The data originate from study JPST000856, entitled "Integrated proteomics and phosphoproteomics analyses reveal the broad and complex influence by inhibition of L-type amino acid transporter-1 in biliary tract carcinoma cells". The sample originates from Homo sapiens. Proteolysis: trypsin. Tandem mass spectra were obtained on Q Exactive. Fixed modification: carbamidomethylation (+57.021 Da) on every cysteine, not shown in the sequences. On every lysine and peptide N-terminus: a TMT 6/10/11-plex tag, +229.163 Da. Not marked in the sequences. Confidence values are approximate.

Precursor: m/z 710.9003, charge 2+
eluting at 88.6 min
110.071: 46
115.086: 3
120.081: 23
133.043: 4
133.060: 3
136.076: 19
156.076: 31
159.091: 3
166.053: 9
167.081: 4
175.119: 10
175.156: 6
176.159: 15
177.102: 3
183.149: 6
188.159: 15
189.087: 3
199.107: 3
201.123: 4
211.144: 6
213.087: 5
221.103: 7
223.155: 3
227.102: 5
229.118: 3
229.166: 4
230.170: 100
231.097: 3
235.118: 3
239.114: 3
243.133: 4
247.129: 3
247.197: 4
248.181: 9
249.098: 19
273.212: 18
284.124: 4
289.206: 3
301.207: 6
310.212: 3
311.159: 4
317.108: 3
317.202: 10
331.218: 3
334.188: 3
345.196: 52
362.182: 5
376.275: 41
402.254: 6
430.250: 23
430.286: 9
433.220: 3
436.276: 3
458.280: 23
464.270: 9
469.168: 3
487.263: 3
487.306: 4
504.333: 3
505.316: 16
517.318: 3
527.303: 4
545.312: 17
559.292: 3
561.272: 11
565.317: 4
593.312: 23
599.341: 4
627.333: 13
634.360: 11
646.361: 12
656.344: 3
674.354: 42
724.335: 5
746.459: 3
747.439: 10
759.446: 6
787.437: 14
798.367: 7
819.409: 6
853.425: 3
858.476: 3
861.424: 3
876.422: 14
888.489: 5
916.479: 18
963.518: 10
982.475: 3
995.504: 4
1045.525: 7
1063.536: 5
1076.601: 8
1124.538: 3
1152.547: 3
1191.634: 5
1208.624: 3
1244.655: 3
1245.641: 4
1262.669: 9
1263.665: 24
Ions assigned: {"whole tag": 230.170, "a(1)": 317.202, "b(1)": 345.196, "y(1)": 376.275, "a(2)": 430.286, "b(2)": 458.280, "y(2)-H2O": 487.306, "y(2)": 505.316, "a(3)": 517.318, "b(3)-H2O": 527.303, "b(3)": 545.312, "y(3)": 634.360, "a(4)": 646.361, "b(4)-H2O": 656.344, "b(4)": 674.354, "y(4)": 747.439, "a(5)": 759.446, "b(5)": 787.437, "y(5)-H2O": 858.476, "a(6)": 888.489, "b(6)": 916.479, "y(6)": 963.518, "b(7)": 1045.525, "y(7)": 1076.601}
Sequence: DLSELEEK - near certain
Formula: C56[13C]8H107N11[15N]2O22
Precursor error: -0.2 ppm
Bond coverage: 7 of 7
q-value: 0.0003
Species: Homo sapiens
Precursor neutral mass: 1419.786 Da
Residues whose order the peaks leave open: none